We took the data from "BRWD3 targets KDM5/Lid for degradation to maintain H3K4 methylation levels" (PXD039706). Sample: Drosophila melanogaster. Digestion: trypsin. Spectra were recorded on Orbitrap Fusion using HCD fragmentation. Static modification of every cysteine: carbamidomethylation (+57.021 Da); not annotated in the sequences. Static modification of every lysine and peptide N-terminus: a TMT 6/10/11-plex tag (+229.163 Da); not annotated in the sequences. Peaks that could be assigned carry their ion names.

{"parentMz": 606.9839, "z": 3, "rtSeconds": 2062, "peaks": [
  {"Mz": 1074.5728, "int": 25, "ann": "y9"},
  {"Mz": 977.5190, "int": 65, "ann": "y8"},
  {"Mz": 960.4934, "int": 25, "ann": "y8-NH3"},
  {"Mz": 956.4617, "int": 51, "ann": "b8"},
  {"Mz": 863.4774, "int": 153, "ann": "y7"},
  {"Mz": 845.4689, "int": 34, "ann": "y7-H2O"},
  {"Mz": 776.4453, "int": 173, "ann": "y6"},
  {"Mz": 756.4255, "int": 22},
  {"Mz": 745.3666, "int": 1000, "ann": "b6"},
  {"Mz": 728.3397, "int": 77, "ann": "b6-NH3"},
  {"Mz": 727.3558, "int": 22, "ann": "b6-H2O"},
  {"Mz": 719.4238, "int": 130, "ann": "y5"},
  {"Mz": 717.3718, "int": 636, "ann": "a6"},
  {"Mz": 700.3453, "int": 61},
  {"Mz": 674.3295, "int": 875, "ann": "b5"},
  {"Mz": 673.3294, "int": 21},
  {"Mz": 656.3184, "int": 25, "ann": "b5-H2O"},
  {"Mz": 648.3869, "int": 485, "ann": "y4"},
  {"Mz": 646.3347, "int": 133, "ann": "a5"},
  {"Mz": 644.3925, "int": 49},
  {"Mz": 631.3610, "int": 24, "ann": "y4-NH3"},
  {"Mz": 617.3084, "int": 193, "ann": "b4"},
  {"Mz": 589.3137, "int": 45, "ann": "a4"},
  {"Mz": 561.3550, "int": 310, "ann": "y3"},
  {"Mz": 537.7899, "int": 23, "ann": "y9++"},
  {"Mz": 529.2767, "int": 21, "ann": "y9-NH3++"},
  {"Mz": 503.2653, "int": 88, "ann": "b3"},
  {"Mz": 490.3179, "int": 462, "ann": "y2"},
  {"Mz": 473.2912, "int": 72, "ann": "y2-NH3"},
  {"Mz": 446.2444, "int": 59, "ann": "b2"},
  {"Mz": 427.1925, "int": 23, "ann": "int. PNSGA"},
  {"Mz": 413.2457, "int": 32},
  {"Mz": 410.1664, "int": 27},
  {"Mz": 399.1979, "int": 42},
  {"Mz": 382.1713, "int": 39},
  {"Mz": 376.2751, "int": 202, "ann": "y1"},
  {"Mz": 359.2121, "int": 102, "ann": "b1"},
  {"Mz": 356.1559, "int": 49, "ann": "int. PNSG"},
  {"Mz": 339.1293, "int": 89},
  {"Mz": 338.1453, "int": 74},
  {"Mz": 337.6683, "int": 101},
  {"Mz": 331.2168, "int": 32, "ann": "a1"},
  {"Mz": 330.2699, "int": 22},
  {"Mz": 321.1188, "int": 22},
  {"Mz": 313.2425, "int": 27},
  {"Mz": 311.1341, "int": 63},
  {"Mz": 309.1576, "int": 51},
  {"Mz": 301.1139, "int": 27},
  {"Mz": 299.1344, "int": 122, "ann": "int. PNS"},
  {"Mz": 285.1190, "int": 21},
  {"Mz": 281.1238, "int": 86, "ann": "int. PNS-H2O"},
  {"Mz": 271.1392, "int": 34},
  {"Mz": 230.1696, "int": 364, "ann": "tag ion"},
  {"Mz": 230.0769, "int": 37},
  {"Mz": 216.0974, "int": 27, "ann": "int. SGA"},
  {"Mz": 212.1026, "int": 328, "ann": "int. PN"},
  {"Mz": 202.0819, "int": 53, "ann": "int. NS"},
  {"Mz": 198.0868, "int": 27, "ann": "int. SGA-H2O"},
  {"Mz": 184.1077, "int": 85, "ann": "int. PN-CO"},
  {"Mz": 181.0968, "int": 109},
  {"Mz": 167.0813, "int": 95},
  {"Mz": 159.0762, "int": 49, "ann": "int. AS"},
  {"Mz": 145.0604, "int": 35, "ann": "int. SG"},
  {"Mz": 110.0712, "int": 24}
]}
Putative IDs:
1. ESGNGAPNSGASANK (confident)
Mods: only the fixed ones; Elemental formula: C68[13C]8H125N21[15N]2O28; Monoisotopic mass: 1817.9273 Da; Bonds covered: 14 of 14; From protein: LP18708p (nocte, Q9W2U7); Species: Drosophila melanogaster; Observed mass: 1817.930 Da; Order not fixed by the main ion series: none